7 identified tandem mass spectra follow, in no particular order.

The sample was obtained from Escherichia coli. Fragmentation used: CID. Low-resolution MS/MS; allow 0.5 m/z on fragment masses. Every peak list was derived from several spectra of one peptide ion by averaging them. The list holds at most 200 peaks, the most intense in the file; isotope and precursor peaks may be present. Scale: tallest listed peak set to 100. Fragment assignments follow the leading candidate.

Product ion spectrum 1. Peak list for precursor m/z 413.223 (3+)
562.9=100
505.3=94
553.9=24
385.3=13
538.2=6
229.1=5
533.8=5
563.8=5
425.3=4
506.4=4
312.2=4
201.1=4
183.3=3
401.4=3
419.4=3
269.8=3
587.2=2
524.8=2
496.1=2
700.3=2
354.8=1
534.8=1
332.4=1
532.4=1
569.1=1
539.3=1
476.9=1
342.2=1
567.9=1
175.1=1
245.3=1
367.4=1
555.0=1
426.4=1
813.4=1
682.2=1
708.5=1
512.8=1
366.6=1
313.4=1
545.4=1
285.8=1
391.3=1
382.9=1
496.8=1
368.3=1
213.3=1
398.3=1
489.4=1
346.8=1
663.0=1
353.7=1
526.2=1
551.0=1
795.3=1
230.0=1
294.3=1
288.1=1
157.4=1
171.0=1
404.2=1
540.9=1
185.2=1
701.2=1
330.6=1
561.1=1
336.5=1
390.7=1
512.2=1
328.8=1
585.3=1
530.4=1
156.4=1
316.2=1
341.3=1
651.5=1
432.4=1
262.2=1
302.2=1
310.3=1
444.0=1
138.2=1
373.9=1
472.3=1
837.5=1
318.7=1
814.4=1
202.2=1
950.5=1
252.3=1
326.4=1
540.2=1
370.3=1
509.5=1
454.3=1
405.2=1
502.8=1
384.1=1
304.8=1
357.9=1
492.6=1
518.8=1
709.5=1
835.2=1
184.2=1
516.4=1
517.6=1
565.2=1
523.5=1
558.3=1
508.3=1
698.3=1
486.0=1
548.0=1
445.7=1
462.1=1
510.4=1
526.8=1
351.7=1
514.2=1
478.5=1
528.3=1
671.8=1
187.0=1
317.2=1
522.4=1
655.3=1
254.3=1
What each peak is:
y2 312.2
y3 425.3
y4 538.2
y4^2+ 269.8
y7^2+ 419.4
y9^2+ 505.3
y10^2+ 562.9
b2 229.1
b6 587.2
y10-18^2+ 553.9
a2 201.1
y3 isotope 426.4
y4 isotope 539.3
Best match: IDGDEGILLHR (confident)
Cleavages seen: 7 of 10
Source protein: Citrate synthase (gltA, P0ABH7)
Residues whose order the peaks leave open: G3-D4, E5-G6, H10-R11

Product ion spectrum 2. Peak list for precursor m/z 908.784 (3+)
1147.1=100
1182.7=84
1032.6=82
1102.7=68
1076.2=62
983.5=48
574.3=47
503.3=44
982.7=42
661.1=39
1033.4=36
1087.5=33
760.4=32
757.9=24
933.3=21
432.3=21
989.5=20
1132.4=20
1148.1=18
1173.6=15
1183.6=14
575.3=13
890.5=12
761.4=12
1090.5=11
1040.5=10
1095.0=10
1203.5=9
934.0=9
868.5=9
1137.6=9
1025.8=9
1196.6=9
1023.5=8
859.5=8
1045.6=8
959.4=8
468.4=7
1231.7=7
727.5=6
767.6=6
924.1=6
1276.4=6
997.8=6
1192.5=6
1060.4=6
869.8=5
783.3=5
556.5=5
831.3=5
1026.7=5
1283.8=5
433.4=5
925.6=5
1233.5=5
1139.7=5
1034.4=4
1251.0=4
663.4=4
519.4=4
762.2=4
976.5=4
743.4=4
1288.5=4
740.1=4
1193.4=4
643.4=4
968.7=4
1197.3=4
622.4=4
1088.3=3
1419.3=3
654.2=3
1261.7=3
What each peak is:
y4 432.3
y5 503.3
y6 574.3
y8 760.4
y9 859.5
y11 1045.6
b10 1040.5
b11 1203.5
b17^2+ 933.3
b18^2+ 982.7
b19^2+ 1032.6
b20^2+ 1076.2
b22^2+ 1147.1
b23^2+ 1182.7
y7-18 643.4
y8-17 743.4
b14-18^2+ 757.9
b21-18^2+ 1102.7
b23-18^2+ 1173.6
b10-17 or b19-18^2+ 1023.5
y4 isotope 433.4
y6 isotope 575.3
Best match: LLPATSAQEEYDTLFGEVVSAAADAR (probable)
Cleavages seen: 10 of 25
Source protein: Uncharacterized protein YddH (yddH, P76121)
Residues whose order the peaks leave open: L1-E10, D12-F15, G16-E17, D24-R26

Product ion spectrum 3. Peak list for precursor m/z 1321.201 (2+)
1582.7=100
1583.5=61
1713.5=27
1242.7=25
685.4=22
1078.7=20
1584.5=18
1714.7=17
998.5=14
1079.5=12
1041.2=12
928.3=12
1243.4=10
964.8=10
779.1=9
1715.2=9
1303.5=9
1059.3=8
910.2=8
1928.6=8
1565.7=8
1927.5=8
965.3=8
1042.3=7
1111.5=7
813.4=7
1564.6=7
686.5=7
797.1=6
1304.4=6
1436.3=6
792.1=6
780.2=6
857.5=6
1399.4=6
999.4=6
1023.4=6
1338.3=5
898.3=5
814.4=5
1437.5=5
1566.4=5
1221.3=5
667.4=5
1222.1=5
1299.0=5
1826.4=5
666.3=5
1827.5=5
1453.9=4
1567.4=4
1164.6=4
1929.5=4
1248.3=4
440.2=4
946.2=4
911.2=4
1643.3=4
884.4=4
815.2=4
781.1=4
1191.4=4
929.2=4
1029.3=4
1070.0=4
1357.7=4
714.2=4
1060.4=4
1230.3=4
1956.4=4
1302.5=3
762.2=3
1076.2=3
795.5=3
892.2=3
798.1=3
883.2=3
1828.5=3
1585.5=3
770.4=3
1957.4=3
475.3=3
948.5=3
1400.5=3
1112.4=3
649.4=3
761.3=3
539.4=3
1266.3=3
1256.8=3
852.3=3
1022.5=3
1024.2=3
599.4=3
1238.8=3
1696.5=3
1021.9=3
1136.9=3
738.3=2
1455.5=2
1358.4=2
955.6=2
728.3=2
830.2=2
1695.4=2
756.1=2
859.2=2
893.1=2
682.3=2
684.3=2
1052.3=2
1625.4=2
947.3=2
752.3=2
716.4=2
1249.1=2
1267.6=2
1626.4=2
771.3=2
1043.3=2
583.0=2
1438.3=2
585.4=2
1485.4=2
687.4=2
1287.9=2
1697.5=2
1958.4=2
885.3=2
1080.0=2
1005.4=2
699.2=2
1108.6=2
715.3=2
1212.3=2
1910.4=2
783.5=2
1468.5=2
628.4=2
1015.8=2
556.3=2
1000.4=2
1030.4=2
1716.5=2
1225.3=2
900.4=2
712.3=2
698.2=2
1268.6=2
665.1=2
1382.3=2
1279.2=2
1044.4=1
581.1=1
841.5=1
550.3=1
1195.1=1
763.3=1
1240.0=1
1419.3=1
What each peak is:
y5 475.3
y7 685.4
y8 813.4
y9 884.4
y10 998.5
y11 1111.5
y12 1242.7
y13 1357.7
y15 1582.7
y16 1713.5
y18^2+ 964.8
y20^2+ 1078.7
b7 714.2
b9 928.3
b10 1059.3
b13 1399.4
y15-18 1564.6
y15-17 1565.7
b9-18 910.2
b10-18 1041.2
y7 isotope 686.5
b7 isotope 715.3
y9 isotope 885.3
b9-18 isotope 911.2
b9 isotope 929.2
y10 isotope 999.4
b10-18 isotope 1042.3
b10 isotope 1060.4
y11 isotope 1112.4
b13 isotope 1400.5
y15 isotope 1583.5
y16 isotope 1714.7
Best match: LSLGDLDTLMPQDMINAKPISAAVK (confident)
Cleavages seen: 12 of 24
Source protein: DNA-directed RNA polymerase subunit beta (rpoB, P0A8V2)
Residues whose order the peaks leave open: L1-D5, L6-D7, T8-L9, P11-Q12, P19-I20, S21-K25

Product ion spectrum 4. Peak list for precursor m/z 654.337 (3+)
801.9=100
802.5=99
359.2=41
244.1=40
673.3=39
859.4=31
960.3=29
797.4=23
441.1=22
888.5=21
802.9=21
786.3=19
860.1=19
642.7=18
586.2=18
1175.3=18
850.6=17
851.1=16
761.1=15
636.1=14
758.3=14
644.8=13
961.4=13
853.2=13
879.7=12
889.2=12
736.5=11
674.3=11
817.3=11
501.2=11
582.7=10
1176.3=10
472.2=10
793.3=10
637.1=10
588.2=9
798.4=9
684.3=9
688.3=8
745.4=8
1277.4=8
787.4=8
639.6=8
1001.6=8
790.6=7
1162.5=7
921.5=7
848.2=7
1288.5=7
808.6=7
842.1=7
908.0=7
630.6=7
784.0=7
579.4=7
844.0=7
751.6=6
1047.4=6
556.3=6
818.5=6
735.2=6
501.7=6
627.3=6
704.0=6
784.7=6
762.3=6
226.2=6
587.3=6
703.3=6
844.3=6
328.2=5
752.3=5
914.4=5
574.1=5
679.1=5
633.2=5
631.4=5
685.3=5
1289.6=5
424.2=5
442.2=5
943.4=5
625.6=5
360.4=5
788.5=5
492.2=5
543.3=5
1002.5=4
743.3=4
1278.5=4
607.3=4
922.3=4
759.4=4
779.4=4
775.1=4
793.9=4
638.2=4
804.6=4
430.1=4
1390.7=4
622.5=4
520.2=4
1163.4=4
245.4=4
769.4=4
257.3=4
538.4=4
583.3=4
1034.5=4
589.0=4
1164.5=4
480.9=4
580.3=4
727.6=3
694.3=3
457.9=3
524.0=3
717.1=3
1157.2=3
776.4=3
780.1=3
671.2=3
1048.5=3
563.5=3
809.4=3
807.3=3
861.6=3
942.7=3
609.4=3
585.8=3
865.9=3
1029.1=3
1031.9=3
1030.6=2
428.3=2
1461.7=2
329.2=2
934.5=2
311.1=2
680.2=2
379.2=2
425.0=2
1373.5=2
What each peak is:
y2 244.1
y3 359.2
y4 472.2
y5 586.2
y6 673.3
y7 786.3
y8 914.4
y9^2+ 501.2
y10^2+ 582.7
y13^2+ 761.1
y14^2+ 817.3
y15^2+ 853.2
y16^2+ 888.5
b5 441.1
b6 556.3
b7 684.3
b8 797.4
b9 960.3
b10 1047.4
b11 1175.3
b11^2+ 588.2
b12 1288.5
b12^2+ 644.8
b13^2+ 688.3
b15^2+ 801.9
b16^2+ 859.4
b14-18^2+ 736.5
b16-18^2+ 850.6
y3 isotope 360.4
b5 isotope 442.2
y5 isotope 587.3
y6 isotope 674.3
b7 isotope 685.3
y7 isotope 787.4
b8 isotope 798.4
b9 isotope 961.4
b10 isotope 1048.5
b11 isotope 1176.3
b12 isotope 1289.6
Best match: GQAALDQLYSQLSNLDPK (confident)
Cleavages seen: 15 of 17
Source protein: Outer membrane protein A (ompA, P0A910)
Residues whose order the peaks leave open: G1-Q2, P17-K18

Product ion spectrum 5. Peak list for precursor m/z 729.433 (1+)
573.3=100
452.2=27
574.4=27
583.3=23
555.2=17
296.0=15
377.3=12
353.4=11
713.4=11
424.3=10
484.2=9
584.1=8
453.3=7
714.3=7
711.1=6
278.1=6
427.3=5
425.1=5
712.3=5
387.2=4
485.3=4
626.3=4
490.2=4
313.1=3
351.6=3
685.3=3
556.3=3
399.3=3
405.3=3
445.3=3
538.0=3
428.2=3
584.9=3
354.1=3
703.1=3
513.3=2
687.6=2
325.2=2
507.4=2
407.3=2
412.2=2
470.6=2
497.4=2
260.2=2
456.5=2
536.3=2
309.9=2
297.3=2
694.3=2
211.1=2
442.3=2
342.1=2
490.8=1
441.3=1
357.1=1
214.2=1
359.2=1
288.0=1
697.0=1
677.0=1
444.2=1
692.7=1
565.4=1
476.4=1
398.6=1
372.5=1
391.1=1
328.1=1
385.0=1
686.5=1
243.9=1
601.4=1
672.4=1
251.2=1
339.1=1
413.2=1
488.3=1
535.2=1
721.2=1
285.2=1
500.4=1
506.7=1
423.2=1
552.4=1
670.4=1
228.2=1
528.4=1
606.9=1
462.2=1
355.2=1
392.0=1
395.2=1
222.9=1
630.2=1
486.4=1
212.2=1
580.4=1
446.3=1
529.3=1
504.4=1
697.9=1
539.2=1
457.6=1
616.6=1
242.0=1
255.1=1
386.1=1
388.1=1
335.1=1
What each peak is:
y3 377.3
y5 573.3
b5 452.2
b6 583.3
a5 424.3
b5 isotope 453.3
y5 isotope 574.4
Best match: GVPVVMK (confident)
Cleavages seen: 4 of 6
Source protein: Fatty acid oxidation complex subunit alpha (fadB, P21177)
Residues whose order the peaks leave open: G1-V2, P3-V4

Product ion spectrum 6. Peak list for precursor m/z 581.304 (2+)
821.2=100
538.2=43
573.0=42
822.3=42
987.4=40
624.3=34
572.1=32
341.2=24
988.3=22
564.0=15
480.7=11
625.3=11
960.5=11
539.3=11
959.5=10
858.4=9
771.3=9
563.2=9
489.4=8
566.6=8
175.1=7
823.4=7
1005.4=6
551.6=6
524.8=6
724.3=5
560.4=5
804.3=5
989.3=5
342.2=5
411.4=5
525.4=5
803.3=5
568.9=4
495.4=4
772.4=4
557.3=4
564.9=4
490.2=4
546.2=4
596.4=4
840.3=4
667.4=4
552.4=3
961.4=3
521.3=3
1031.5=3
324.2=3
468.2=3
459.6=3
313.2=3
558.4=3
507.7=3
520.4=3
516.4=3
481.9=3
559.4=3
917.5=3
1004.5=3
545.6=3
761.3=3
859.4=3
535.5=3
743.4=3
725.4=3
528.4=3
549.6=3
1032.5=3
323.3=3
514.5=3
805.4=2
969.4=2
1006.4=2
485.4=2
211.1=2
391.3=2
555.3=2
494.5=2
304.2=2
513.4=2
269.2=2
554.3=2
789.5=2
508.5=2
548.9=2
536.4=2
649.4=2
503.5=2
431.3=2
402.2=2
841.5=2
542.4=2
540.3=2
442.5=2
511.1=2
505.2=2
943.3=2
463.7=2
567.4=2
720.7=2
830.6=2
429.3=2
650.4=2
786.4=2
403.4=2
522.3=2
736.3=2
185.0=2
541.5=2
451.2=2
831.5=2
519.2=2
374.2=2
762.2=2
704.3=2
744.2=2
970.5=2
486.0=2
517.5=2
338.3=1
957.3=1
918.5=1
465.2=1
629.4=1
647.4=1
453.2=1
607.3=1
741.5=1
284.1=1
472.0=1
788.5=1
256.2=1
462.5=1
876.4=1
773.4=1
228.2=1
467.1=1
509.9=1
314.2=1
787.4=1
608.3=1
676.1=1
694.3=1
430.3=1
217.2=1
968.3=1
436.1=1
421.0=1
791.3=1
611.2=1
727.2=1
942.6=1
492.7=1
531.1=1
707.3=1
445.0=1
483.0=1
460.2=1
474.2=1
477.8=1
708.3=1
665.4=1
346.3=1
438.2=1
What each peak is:
y1 175.1
y2 304.2
y4 538.2
y6 724.3
y7 821.2
y8^2+ 489.4
b3 341.2
b6 624.3
b7 771.3
b8 858.4
b9 987.4
y7-18 803.3
y7-17 804.3
y8-17 960.5
b3-17 324.2
b8-18 840.3
b9-18 969.4
a3 313.2
y8-18^2+ or y8-17^2+ 480.7
y8-18 or a9 959.5
parent-18^2+ 572.1
y4 isotope 539.3
b6 isotope 625.3
y6 isotope 725.4
b7 isotope 772.4
y7-17 isotope 805.4
y7 isotope 822.3
b8 isotope 859.4
y8-17 isotope 961.4
b9-18 isotope 970.5
b9 isotope 988.3
Best match: IARPGEFSER (confident)
Cleavages seen: 7 of 9
Source protein: tRNA modification GTPase MnmE (mnmE, P25522)
Residues whose order the peaks leave open: I1-A2, G5-E6

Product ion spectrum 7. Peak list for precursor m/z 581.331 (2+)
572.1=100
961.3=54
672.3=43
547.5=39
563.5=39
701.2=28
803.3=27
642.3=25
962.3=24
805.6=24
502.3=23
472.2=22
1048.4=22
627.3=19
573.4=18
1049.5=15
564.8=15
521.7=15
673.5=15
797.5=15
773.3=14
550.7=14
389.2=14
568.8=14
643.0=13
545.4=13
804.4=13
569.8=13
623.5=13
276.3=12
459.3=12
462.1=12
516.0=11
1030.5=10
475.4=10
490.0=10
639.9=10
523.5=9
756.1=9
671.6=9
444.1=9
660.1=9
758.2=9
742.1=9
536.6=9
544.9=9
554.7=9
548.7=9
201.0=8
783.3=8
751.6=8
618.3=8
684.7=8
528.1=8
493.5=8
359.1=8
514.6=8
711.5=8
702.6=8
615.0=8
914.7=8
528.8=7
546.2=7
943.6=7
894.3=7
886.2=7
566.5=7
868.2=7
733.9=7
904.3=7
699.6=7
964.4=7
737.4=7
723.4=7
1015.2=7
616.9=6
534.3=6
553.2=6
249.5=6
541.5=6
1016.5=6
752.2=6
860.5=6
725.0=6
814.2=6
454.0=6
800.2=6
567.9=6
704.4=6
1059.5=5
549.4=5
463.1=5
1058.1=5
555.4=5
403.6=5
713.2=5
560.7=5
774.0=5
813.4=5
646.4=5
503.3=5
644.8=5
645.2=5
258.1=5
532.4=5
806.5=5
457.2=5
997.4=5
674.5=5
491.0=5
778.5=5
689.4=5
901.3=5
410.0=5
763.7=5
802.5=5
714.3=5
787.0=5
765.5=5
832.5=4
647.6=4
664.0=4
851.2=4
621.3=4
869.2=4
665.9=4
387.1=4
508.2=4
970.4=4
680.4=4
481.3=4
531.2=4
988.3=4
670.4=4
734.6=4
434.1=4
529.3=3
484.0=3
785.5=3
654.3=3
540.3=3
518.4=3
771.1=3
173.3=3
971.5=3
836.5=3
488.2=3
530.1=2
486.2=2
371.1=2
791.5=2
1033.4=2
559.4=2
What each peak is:
y3 389.2
y4 502.3
y6 672.3
y7 803.3
y9 961.3
y10 1048.4
b2 201.0
b4 359.1
b5 490.0
b7 660.1
b8 773.3
b7-18 642.3
b10-18 997.4
b5-18 or y9-18^2+ 472.2
parent-18^2+ 572.1
y4 isotope 503.3
y7 isotope 804.4
y9 isotope 962.3
y10 isotope 1049.5
Best match: ISGTMGILLEK (confident)
Cleavages seen: 6 of 10
Source protein: Replicative DNA helicase DnaB (dnaB, P0ACB0)
Residues whose order the peaks leave open: G3-T4, G6-I7, L9-K11